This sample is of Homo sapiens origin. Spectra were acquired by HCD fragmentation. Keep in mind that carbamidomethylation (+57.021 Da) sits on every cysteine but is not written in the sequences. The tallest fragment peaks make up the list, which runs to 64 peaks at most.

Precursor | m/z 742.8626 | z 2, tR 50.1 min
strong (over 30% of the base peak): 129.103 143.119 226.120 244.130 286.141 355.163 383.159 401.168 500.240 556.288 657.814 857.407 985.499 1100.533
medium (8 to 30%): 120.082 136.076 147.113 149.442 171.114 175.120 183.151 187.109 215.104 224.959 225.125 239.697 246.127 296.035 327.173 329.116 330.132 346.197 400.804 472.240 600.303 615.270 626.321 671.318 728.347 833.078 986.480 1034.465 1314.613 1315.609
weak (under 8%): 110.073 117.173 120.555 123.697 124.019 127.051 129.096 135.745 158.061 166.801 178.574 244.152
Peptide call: GIDVDKWDYFAR
Confidence in the match: high
Mass error: +0.7 ppm; Cleavages seen: 8 of 11; Protein: Deoxynucleoside triphosphate triphosphohydrolase SAMHD1 (SAMHD1, Q9Y3Z3); Protein positions: 307-318; Residues the ladder does not order: G1-I2, Y9-A11
Peaks accounted for:
175.120 y1
556.288 y4
671.318 y5
857.407 y6
985.499 y7
1100.533 y8
600.303 y9(2+)
1314.613 y10
657.814 y10(2+)
171.114 b2
286.141 b3
500.240 b5
143.119 a2
472.240 a5
187.109 int(DV-CO)
215.104 int(DV)
244.130 int(DK)
330.132 int(DVD)
120.082 F immonium
136.076 Y immonium
1315.609 y10 iso1